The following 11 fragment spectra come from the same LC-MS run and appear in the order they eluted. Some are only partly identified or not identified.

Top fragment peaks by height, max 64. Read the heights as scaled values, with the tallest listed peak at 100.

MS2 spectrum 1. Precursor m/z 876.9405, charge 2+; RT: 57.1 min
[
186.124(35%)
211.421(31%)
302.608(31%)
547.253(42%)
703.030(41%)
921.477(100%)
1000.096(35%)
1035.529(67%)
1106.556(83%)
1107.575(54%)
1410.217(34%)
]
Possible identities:
  VNGEFVANPTYEQRK selected as M+1 90%
PTMs: none
Monoisotopic mass: 1750.8638 Da
Fragment assignments: a2 at 186.124; b5 at 547.253; y7 at 921.477; y8 at 1035.529; y9 at 1106.556

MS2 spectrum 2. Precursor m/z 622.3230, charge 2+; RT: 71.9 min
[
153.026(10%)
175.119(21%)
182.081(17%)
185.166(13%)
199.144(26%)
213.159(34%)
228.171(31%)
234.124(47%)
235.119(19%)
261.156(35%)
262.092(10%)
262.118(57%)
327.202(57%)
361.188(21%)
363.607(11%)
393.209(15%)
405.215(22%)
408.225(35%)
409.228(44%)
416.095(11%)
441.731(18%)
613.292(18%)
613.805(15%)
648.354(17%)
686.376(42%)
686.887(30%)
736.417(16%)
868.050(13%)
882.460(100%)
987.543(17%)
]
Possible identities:
  NFVPHVTIC[+57.0215]R selected as M+1 99%
PTMs: carbamidomethylation on C9
Monoisotopic mass: 1241.6339 Da
Fragment assignments: y1 at 175.119; a2 at 234.124; b2 at 262.118; b3 at 361.188; y6^2 at 393.209; y7^2 at 441.731; y5 at 648.354; y7 at 882.460

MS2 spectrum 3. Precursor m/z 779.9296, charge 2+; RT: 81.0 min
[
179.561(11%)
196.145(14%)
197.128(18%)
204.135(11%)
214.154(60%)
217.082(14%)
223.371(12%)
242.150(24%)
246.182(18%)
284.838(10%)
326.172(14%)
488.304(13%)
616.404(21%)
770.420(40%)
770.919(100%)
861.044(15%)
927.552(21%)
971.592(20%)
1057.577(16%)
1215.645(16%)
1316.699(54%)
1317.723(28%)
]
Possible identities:
  QITDENQIKELVK selected as M+1 99%
PTMs: none
Monoisotopic mass: 1556.8410 Da
Fragment assignments: a2 at 214.154; int TD at 217.082; b2 at 242.150; y2 at 246.182; b3-NH3 at 326.172; y4 at 488.304; y5 at 616.404; precursor-H2O^2 at 770.420; precursor-NH3^2 at 770.919; y8 at 971.592; y10 at 1215.645; y11 at 1316.699

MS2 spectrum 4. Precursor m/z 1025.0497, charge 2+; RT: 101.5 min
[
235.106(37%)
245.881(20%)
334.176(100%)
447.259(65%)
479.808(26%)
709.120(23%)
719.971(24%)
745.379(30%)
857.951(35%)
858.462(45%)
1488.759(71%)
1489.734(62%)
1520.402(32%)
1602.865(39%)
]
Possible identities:
  YAVIIGEDEVKNQEVTIK selected as M+1 60%
Fragment assignments: b2 at 235.106; b3 at 334.176; b4 at 447.259; y15^2 at 857.951; y13 at 1488.759

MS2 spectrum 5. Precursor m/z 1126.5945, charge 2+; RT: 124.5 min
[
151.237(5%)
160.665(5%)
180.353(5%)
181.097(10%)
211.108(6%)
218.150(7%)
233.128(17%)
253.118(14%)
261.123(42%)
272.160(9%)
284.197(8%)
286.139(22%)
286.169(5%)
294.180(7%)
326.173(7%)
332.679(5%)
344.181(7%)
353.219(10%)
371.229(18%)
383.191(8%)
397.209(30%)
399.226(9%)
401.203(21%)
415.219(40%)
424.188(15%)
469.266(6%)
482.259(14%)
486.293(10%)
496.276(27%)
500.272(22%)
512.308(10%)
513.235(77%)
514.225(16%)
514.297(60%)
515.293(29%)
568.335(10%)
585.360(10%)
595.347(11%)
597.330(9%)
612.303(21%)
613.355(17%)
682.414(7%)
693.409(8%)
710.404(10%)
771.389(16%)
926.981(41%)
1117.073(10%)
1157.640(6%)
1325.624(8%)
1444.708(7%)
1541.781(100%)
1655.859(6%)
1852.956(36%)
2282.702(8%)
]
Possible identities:
  EVGLPTIPGTEEPVRTLEDAK selected as M+1 90%
PTMs: none
Monoisotopic mass: 2250.1743 Da
Fragment assignments: b2-H2O at 211.108; y2 at 218.150; b3 at 286.139; int TLE at 344.181; a4 at 371.229; b4 at 399.226; b5 at 496.276; b6 at 597.330; a7 at 682.414; b7 at 710.404; y14^2 at 771.389; y17^2 at 926.981; precursor-H2O^2 at 1117.073; y13 at 1444.708; y14 at 1541.781; y17 at 1852.956

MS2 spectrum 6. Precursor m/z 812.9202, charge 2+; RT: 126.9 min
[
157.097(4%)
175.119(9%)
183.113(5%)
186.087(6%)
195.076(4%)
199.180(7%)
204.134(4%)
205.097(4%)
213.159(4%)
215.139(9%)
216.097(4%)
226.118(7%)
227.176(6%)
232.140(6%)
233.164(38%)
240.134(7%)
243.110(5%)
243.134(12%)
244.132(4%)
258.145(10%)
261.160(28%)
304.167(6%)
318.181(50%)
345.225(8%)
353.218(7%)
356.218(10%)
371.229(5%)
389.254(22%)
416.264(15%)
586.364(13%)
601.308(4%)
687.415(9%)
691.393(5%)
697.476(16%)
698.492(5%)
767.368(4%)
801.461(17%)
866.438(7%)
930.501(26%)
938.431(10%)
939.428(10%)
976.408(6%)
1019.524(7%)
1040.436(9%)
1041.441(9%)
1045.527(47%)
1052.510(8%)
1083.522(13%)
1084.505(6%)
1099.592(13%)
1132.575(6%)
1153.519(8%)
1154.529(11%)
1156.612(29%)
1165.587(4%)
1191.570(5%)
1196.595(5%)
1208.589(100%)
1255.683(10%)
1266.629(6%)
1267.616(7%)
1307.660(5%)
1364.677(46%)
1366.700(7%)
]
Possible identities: not identified

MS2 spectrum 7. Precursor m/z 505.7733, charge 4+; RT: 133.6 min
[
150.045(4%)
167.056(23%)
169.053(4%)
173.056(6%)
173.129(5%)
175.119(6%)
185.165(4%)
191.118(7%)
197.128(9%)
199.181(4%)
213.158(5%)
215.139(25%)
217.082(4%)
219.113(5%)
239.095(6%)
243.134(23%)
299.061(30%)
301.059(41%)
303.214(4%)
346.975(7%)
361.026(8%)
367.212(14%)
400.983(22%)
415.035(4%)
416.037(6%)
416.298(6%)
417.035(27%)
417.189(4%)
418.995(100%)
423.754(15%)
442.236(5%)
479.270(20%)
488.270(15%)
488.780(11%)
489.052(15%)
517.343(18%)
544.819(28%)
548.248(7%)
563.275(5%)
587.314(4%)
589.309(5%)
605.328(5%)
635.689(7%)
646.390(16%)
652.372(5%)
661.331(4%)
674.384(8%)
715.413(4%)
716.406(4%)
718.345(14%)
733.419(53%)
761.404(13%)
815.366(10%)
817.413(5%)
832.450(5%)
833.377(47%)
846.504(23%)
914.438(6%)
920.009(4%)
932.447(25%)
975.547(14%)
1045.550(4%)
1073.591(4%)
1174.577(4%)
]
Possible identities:
  N[+0.9840]GIRFEDVLELSETLRK 98%
PTMs: deamidation on N1
Monoisotopic mass: 2019.0637 Da
Fragment assignments: b2 at 173.056; int VL-CO at 185.165; int TL-H2O at 197.128; int VL at 213.158; int TL at 215.139; int SE at 217.082; int LE at 243.134; y2 at 303.214; y6^2 at 367.212; y3 at 416.298; b7^2 at 417.189; y7^2 at 423.754; b4 at 442.236; y8-H2O^2 at 479.270; y8^2 at 488.270; y4 at 517.343; y9^2 at 544.819; int RFED at 548.248; b5 at 589.309; y16^3 at 635.689; y5 at 646.390; y6-H2O at 715.413; y6-NH3 at 716.406; b6 at 718.345; y6 at 733.419; b7-H2O at 815.366; b7 at 833.377; y7 at 846.504; b8-H2O at 914.438; b8 at 932.447; y8 at 975.547; b9 at 1045.550; b10 at 1174.577

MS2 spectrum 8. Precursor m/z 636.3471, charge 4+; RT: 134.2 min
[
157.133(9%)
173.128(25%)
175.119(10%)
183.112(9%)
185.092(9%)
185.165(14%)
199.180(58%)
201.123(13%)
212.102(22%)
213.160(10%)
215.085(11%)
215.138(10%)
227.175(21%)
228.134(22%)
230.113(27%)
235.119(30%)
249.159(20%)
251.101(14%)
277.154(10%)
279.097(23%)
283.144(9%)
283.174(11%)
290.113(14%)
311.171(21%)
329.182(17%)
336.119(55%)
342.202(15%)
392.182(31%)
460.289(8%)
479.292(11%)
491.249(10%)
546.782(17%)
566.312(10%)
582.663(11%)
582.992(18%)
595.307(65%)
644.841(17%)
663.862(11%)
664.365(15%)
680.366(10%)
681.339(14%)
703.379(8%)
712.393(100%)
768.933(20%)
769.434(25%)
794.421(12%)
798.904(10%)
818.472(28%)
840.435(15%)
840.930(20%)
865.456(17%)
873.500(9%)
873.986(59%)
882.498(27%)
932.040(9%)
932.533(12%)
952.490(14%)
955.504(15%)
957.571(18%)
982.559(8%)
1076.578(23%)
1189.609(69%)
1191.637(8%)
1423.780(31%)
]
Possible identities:
  GDYLGATVQVIPHITEEIKESIK selected as M+2 90%
PTMs: none
Monoisotopic mass: 2539.3534 Da
Fragment assignments: int GAT-H2O at 212.102; int GAT at 230.113; int TVQ-H2O at 311.171; int TVQ at 329.182; b3 at 336.119; int DYL at 392.182; y11^2 at 663.862; y11^2 13C at 664.365; y12-H2O^2 at 703.379; y12^2 at 712.393; y13^2 at 768.933; y13^2 13C at 769.434; y14^2 at 818.472; y15-H2O^2 at 873.500; y15-NH3^2 at 873.986; y15^2 at 882.498; y16^2 at 932.040; y17^2 at 982.559; y9 at 1076.578; y12 at 1423.780

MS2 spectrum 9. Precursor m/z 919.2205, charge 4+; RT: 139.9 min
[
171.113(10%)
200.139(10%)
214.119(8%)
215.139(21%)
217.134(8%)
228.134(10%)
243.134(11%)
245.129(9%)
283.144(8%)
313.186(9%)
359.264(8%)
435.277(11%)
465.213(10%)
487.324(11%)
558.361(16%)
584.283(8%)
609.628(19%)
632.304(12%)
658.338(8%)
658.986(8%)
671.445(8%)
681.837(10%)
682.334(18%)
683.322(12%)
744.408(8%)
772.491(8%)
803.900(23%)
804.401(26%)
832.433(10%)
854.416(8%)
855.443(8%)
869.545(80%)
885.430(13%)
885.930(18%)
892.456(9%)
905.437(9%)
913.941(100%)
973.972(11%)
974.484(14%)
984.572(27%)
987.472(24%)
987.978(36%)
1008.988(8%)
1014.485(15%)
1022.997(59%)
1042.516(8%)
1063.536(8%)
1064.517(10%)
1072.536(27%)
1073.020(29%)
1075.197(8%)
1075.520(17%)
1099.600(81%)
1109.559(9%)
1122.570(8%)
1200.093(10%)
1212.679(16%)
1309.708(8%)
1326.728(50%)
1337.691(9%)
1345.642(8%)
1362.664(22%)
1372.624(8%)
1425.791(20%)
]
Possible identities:
  VKEAFEQFM[+57.0215]NSVPFYGFAVVNLDDPTLAQLVK 30%
Fragment assignments: int VVN at 313.186; y3 at 359.264; y8^2 at 435.277; int PFYG at 465.213; y4 at 487.324; y5 at 558.361; b9^2 at 584.283; b10-H2O^2 at 632.304; y6 at 671.445; int PFYGFA at 683.322; y7 at 772.491; y8 at 869.545; y9 at 984.572; b18^2 at 1075.520; y10 at 1099.600; y11 at 1212.679; y12-NH3 at 1309.708; y12 at 1326.728; b23^2 at 1345.642; y13 at 1425.791

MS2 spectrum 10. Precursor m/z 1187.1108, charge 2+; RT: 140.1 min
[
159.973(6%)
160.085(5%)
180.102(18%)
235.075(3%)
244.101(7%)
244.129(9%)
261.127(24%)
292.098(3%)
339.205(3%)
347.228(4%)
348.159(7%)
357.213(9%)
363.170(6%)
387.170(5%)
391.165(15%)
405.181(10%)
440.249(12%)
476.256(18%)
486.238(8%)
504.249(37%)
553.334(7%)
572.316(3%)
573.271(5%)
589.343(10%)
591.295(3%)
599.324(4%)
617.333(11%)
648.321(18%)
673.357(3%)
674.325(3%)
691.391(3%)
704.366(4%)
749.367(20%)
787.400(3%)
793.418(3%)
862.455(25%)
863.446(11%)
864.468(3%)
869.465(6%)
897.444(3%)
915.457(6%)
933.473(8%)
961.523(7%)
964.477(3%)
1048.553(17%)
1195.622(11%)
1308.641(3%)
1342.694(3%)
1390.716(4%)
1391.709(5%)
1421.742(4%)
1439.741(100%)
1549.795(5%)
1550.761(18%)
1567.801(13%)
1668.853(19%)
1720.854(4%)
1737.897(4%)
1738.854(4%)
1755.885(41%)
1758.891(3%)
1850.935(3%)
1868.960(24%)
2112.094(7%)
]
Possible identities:
  IM[+15.9949]SGVLSTQPFFSVLTGDESLK selected as M+1 99%
PTMs: oxidation on M2
Monoisotopic mass: 2371.1981 Da
Fragment assignments: int M[+15.9949]S at 235.075; int SGV at 244.129; b2 at 261.127; int M[+15.9949]SG at 292.098; y3 at 347.228; b3 at 348.159; int SGVL at 357.213; b4-H2O at 387.170; int M[+15.9949]SGV at 391.165; b4 at 405.181; b5-CH4SO at 440.249; a5 at 476.256; b5-H2O at 486.238; b5 at 504.249; b6-CH4SO at 553.334; a6 at 589.343; y5 at 591.295; b6-H2O at 599.324; b6 at 617.333; y6 at 648.321; b7 at 704.366; y7 at 749.367; b8-H2O at 787.400; y8 at 862.455; b9-H2O at 915.457; b9 at 933.473; y9 at 961.523; y10 at 1048.553; y11 at 1195.622; y12 at 1342.694; y13-H2O at 1421.742; y13 at 1439.741; y14-H2O at 1549.795; y14 at 1567.801; y15 at 1668.853; y16-NH3 at 1738.854; y16 at 1755.885; y17 at 1868.960; y20 at 2112.094

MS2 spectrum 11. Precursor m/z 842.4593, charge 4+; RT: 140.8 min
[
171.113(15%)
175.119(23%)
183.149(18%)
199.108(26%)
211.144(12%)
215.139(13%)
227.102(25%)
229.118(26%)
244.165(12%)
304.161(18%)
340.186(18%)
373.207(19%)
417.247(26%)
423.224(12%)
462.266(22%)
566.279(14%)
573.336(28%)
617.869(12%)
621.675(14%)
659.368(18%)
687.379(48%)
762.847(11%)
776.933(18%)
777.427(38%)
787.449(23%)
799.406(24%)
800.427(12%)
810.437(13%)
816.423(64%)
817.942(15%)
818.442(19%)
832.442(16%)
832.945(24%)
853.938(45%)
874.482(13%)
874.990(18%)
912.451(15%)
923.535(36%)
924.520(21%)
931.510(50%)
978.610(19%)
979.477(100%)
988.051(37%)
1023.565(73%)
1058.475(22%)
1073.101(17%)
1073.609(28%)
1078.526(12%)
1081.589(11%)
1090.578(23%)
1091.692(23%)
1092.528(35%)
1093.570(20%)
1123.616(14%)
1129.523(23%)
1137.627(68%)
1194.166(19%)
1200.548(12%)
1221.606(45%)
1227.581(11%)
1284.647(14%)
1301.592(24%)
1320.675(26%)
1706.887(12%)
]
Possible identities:
  KERPDALLPTLGGQTGLNLAVELYENGVLER selected as M+1 99%
PTMs: none
Monoisotopic mass: 3364.7991 Da
Fragment assignments: int LG at 171.113; y1 at 175.119; int LP-CO at 183.149; int PT at 199.108; int LP at 211.144; int TL at 215.139; int VE at 229.118; y2 at 304.161; b6-H2O^2 at 340.186; y3 at 417.247; b8^2 at 462.266; y5 at 573.336; b11^2 at 617.869; y6 at 687.379; y7-NH3 at 799.406; b7 at 810.437; y7 at 816.423; b16^2 at 817.942; b16^2 13C at 818.442; b17^2 at 874.482; b17^2 13C at 874.990; b8 at 923.535; b18^2 at 931.510; y8 at 979.477; b19^2 at 988.051; b20^2 at 1023.565; b21^2 at 1073.101; b21^2 13C at 1073.609; b22^2 at 1137.627; b23^2 at 1194.166; y10 at 1221.606; y11 at 1320.675

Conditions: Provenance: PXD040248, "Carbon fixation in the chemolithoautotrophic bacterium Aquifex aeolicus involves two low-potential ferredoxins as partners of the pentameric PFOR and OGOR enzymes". Taxonomy: Aquifex aeolicus. Shotgun proteomic profiling of the chemolithoautotrophic hyperthermophile Aquifex aeolicus grown on hydrogen, thiosulfate and CO2, to check which carbon fixation enzymes (reverse TCA cycle, putative Wood-Ljungdahl-like pathway) are produced. These two runs are duplicate total-protein extracts prepared with the S-Trap method; there is no experimental contrast. Experimental condition: strain: VF5; material: cells; medium: SME mineral medium with H2/CO2 and thiosulfate; time: late exponential phase; extract: soluble fraction. The peptides come from proteins digested with trypsin. Fragmentation: HCD; instrument: Q Exactive.